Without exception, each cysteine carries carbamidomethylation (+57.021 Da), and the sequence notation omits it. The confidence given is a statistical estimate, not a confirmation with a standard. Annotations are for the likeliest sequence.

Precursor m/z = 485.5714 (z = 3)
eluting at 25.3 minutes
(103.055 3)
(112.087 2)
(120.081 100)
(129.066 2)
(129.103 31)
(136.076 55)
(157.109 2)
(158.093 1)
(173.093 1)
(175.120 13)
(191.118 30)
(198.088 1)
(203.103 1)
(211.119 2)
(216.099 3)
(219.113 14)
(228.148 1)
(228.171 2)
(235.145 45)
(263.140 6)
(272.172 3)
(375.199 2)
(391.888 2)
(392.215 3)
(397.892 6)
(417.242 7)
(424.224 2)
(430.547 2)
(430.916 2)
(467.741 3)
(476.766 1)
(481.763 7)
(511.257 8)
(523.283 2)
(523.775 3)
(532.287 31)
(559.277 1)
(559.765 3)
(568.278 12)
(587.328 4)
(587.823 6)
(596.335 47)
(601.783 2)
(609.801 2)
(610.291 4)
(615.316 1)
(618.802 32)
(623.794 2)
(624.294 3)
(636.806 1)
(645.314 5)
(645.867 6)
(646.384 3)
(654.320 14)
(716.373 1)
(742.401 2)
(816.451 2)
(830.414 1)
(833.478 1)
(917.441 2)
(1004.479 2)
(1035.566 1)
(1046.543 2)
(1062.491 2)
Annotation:
- 175.120: y1+
- 375.199: y3+
- 424.224: y7++
- 467.741: y8++
- 511.257: y9++
- 568.278: y10++
- 618.802: y11++
- 654.320: y12++
- 219.113: b2+
- 157.109: y1-H2O+
- 158.093: y1-NH3+
- 716.373: y6-NH3+
- 830.414: y7-NH3+
- 917.441: y8-NH3+
- 1004.479: y9-NH3+
- 559.277: y10-H2O++
- 559.765: y10-NH3++
- 609.801: y11-H2O++
- 610.291: y11-NH3++
- 645.314: y12-H2O++
- 1062.491: b10-H2O+
- 191.118: a2+
- 173.093: internal AT
- 198.088: internal TN-H2O
- 203.103: internal TT
- 216.099: internal TN
- 228.148: internal RA
- 112.087: Imm-R-NH3
- 120.081: Imm-F
Candidates, best first:
- FATNSSNTTRAER [0.99]
PTMs: none | Calculated mass: 1453.6910 Da | Error: +1.0 ppm | Explained intensity: 47% | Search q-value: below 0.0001 | Source protein: Uncharacterized protein (LtaPh_2830000, A0A640KL84) | Species: Leishmania tarentolae | Neutral mass: 1453.692 Da | Order not shown by the fragments: N7-R10, A11-E12

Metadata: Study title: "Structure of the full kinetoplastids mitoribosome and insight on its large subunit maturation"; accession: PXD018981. The study's record names Leishmania tarentolae and Trypanosoma cruzi cruzi. Digestion was done with trypsin. MS instrument: Q Exactive | fragmentation: HCD.